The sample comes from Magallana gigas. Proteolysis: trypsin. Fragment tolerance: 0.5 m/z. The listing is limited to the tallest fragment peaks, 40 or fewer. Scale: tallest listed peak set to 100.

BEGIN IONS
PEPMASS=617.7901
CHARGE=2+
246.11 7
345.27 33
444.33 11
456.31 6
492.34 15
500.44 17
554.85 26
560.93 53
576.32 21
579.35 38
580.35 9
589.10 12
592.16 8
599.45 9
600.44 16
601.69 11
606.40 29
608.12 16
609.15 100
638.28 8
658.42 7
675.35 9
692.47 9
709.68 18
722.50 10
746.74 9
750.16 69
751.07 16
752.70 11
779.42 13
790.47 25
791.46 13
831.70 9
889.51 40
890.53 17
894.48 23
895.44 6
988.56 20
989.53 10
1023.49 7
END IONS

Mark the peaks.
492.34 [y4] | 579.35 [y5 +S] | 692.47 [y6 +I] | 779.42 [y7 +S] | 894.48 [y8 +D] | 1023.49 [y9 +E] | 560.93 [y10(2+) +P] | 456.31 [b4] | 675.35 [y6-NH3] | 638.28 [b6-H2O] | 609.15 [p-H2O(2+)] | 580.35 [y5 13C] | 895.44 [y8 13C]

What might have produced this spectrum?
NPEDSISSMVR
P(correct): 99%